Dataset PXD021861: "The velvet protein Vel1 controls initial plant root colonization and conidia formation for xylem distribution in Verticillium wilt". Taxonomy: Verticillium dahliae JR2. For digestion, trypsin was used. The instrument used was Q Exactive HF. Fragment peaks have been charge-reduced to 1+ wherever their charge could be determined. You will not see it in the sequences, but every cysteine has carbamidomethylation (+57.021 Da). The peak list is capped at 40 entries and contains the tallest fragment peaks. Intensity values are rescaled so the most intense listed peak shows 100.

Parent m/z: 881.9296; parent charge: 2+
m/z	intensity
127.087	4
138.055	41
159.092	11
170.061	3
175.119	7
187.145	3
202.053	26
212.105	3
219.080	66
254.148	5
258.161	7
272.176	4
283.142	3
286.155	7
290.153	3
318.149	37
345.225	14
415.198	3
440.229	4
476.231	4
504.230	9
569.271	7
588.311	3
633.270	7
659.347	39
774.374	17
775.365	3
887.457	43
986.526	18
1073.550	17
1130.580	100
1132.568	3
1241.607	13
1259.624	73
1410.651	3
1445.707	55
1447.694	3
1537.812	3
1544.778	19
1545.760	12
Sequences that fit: {"AM[Oxidation]VWEGSVLDANEGIR": "high, 90%"}
Elemental formula: C75H119N21O26S
Explained intensity: 83%
Cleavages seen: 12 of 15
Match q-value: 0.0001
Protein: Citrate synthase (BJF96_g6289, A0A2J8DUW6)
Residues: 79-94
Measured neutral mass: 1761.845 Da
Residues whose order the peaks leave open: A1-M2, N12-E13, G14-I15
Annotated peaks:
1130.580,y11
1259.624,y12
219.080,b2
1445.707,y13
887.457,y8
659.347,y6
318.149,b3
1544.778,y14
986.526,y9
774.374,y7
1073.550,y10
345.225,y3
1241.607,y12-H2O
159.092,imm. W
504.230,b4
569.271,b5-CH4SO
633.270,b5
175.119,y1
286.155,int VW
258.161,int VW-CO
476.231,a4
440.229,b4-CH4SO
588.311,y5
415.198,int VWE
290.153,a3